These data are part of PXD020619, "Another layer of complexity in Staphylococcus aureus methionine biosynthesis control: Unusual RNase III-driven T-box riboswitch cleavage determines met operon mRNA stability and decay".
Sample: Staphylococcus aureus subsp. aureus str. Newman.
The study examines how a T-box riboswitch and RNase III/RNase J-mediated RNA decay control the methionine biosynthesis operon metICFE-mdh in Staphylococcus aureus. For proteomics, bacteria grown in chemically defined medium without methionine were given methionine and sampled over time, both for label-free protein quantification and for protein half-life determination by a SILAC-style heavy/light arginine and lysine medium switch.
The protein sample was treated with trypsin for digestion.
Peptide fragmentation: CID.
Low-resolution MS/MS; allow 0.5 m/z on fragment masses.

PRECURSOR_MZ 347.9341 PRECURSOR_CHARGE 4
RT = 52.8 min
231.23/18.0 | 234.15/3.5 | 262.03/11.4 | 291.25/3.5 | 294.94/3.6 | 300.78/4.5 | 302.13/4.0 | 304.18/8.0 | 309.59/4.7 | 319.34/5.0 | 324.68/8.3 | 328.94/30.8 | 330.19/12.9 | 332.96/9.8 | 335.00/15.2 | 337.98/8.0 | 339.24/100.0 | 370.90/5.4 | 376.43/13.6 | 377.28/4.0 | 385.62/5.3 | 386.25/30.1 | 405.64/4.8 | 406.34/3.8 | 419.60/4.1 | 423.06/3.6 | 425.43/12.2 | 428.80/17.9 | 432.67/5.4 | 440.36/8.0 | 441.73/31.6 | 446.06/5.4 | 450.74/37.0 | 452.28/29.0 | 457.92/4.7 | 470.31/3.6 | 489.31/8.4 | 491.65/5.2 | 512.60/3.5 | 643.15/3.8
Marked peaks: 291.25 -> y2, 406.34 -> y3, 328.94 -> y5^2, 386.25 -> y6^2, 450.74 -> y7^2, 262.03 -> b2, 489.31 -> b4, 234.15 -> a2
Suggested sequence: NFNIEDHIDK[Label:13C(6)15N(2)]K[Label:13C(6)15N(2)] - 99%
Monoisotopic mass: 1387.7067 Da; Error: +0.4 ppm; Order not fixed by the main ion series: N1-F2, N3-I4, H7-I8